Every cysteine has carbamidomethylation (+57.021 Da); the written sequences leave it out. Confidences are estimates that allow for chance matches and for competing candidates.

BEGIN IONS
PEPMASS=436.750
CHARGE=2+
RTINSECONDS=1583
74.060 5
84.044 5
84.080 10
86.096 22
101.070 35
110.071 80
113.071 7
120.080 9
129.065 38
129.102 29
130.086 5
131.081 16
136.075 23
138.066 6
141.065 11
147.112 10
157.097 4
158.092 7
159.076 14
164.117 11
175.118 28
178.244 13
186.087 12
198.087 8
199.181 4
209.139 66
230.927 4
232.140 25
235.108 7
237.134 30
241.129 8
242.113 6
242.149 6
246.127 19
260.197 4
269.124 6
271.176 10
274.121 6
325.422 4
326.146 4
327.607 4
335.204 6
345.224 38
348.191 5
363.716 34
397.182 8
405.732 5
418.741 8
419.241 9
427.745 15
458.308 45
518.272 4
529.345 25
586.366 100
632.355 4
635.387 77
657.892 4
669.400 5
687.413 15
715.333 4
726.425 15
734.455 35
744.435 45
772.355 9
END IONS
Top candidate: GAGTGALIGR - 99%
Mods: none; Elemental formula: C36H65N13O12; Calculated mass: 871.4876 Da; Explained intensity: 51%; Observed mass: 871.485 Da; Peptide ends: one end was not made by the enzyme; Order taken from the database: G1-A2
Peaks accounted for:
74.06,Imm-T
86.10,Imm-L/I
101.07,a2
129.07,b2
131.08,internal GT-CO
141.07,internal GT-H2O
158.09,a3
159.08,internal GT
175.12,y1
186.09,b3
232.14,y2
242.15,internal GAL
269.12,b4-H2O
326.15,b5-H2O
335.20,y7-H2O 2+
345.22,y3
363.72,y8-H2O 2+
397.18,b6-H2O
427.75,parent-H2O 2+
458.31,y4
529.35,y5
586.37,y6
669.40,y7-H2O
687.41,y7
726.43,y8-H2O
744.44,y8

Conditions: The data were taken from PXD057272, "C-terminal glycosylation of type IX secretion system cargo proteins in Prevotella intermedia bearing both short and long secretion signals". The sample is from Prevotella intermedia ATCC 25611 = DSM 20706. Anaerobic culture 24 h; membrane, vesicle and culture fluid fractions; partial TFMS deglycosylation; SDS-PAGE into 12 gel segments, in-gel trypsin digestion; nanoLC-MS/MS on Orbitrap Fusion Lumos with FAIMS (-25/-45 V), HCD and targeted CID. Peptides were produced with trypsin as the protease. Fragmentation: HCD; instrument: Orbitrap Fusion Lumos.